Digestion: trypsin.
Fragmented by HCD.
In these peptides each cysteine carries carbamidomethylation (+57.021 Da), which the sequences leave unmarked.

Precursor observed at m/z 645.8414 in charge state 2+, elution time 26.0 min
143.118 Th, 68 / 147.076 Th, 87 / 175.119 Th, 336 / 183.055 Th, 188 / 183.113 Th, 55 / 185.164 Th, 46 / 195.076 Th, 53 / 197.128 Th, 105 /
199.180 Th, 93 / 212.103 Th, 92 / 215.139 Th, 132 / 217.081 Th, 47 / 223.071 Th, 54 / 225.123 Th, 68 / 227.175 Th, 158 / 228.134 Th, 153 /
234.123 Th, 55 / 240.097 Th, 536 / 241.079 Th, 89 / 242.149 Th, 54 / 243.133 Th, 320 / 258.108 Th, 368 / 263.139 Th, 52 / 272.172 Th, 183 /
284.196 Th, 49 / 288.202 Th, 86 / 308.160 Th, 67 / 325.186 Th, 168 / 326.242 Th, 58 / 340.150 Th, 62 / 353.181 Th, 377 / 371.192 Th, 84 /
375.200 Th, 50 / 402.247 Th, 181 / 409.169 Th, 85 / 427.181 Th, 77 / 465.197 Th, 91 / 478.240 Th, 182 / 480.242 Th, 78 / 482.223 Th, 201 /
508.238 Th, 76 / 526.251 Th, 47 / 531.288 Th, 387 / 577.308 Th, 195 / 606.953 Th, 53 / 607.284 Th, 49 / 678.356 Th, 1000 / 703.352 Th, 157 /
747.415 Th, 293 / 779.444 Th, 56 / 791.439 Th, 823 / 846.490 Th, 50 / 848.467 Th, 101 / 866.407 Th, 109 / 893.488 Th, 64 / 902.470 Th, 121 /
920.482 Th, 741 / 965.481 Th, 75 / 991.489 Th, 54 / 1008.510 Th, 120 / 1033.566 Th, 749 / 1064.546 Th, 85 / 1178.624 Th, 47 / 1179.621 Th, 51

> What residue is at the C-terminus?
Arginine, written R.

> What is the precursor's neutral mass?
The value is 1289.668 Da, the product of (m/z − 1.00728) and 2.

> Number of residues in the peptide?
Residues: 10.

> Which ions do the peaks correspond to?
y1 +R at 175.119, y2 +I at 288.202, y3 +N at 402.247, y4 +Q(+0.98) at 531.288, y5 +F at 678.356, y6 +L at 791.439, y7 +E at 920.482, y8 +L at 1033.566, b2 +EQ at 258.108, b3 +L at 371.192, y7-H2O at 902.470, b2-H2O at 240.097, b2-NH3 at 241.079, b3-H2O at 353.181, b4-H2O at 482.223, internal-LE-CO at 215.139, internal-LE-H2O at 225.123, internal-NI at 228.134, internal-QL at 242.149, internal-LE at 243.133

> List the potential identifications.
EQLELFQ(+0.98)NIR
ID confidence: very high, 98%
Alternatives: none in contention

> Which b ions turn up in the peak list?
b2 and b3.